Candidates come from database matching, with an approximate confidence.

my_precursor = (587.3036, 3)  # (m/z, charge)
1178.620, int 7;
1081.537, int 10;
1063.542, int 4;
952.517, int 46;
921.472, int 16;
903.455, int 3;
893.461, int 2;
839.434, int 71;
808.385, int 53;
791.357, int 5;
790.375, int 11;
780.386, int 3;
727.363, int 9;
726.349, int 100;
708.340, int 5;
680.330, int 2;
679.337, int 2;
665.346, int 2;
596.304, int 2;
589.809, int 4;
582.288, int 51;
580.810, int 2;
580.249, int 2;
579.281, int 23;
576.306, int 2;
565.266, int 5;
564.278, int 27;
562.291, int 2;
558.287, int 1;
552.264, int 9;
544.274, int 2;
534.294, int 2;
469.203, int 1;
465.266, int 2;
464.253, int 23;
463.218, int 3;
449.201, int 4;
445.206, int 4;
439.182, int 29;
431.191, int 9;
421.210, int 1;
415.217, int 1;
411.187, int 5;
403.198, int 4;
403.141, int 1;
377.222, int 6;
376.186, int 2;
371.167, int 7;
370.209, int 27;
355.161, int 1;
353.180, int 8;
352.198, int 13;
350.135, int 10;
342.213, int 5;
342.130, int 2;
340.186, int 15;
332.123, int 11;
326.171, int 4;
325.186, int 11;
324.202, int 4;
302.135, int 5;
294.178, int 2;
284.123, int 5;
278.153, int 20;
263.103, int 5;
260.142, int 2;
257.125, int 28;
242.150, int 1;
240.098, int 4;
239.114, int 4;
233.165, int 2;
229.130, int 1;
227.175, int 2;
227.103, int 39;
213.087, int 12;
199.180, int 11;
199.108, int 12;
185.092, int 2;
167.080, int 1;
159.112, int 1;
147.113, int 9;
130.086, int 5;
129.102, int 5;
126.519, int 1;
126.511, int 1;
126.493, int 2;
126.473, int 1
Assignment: QGALPDPELIFDSVMK
Estimated confidence: secure, 99%
Next best: none close
Mods: none
Chemical formula: C79H126N18O25S
Calculated mass: 1758.8862 Da
Bonds covered: 12 of 15
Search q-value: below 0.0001
Organism: Sordaria macrospora
Observed mass: 1758.889 Da
Fragment matches: 726.349 is y6, 839.434 is y7, 808.385 is b8, 582.288 is b6, 952.517 is y8, 227.103 is int PE, 439.182 is int PDPE, 257.125 is b3, 370.209 is b4, 564.278 is b6-H2O, 579.281 is y5, 464.253 is y4, 278.153 is y2, 921.472 is b9, 340.186 is int PEL, 352.198 is b4-H2O, 213.087 is int PD, 199.108 is int PE-CO, 790.375 is b8-H2O, 332.123 is int FDS-H2O, 199.180 is int LI-CO, 350.135 is int FDS, 147.113 is y1, 552.264 is int PDPEL, 353.180 is b4-NH3, 1178.620 is y10, 377.222 is y3, 791.357 is b8-NH3, 342.213 is a4, 284.123 is int DSV-H2O, 130.086 is y1-NH3, 708.340 is y6-H2O, 565.266 is b6-NH3, 263.103 is int FD, 302.135 is int DSV, 129.102 is y1-H2O, 589.809 is y10++, 449.201 is int FDSV, 326.171 is int LPD, 240.098 is b3-NH3, 239.114 is b3-H2O, 1063.542 is y9-H2O, 903.455 is b9-H2O, 780.386 is a8, 463.218 is int IFDS, 227.175 is int LI, 679.337 is b7, 665.346 is int PDPELI, 580.810 is y10-H2O++, 260.142 is y2-H2O, 376.186 is int IFD, 342.130 is int DPE, 185.092 is int PD-CO, 355.161 is y6-NH3++, 242.150 is int GAL, 229.130 is a3

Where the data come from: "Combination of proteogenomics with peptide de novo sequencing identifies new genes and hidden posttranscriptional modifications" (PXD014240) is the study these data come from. This sample is of Sordaria macrospora origin. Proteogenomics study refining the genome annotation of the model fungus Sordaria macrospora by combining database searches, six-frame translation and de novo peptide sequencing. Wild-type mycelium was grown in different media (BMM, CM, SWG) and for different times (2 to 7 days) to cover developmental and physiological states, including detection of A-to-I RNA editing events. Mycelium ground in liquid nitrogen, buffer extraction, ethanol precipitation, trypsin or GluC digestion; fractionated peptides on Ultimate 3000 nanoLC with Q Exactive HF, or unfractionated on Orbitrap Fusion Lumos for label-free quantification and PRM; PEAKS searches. Sample conditions: strain: R19027 (wild type); genotype: wild type; genome: PRJNA391581; material: mycelium; time: 7 days; medium: BMM liquid medium; method: trypsin digestion, pH 8. Protease for the digest: trypsin.